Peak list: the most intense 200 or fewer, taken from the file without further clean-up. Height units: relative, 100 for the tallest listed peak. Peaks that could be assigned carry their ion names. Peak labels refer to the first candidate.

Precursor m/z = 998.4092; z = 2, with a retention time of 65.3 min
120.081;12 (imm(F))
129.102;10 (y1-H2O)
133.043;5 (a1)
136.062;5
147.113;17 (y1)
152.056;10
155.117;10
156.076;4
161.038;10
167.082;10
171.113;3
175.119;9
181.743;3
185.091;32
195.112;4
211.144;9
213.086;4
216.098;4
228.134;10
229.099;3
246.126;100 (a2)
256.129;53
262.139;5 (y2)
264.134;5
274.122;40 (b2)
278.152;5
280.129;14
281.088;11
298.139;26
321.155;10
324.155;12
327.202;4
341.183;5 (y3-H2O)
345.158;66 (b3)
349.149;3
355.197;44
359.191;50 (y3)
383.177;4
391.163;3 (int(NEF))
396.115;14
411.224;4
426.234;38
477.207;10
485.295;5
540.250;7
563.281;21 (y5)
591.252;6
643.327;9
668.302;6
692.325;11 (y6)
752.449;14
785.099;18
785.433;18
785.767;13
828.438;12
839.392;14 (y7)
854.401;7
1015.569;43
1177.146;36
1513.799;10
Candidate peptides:
1. C[Carbamidomethyl]IAMMC[Carbamidomethyl]NEFFEGFPDK	0.99
Modified residues: carbamidomethylation on C1 and carbamidomethylation on C6
Molecular formula: C87H126N20O26S4
Theoretical neutral mass: 1994.8035 Da
Explained intensity: 38%
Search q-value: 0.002
Protein: Protein S100-A4 (S100A4, P26447)
Protein positions: 81-96
Organism: Homo sapiens
Neutral mass: 1994.804 Da
Termini: one end was not made by the enzyme

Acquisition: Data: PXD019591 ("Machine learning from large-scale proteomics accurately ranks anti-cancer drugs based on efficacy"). Sample: Homo sapiens. Recorded for this sample: material: cancer cell line. The digestion used trypsin. Measured on Q Exactive Plus.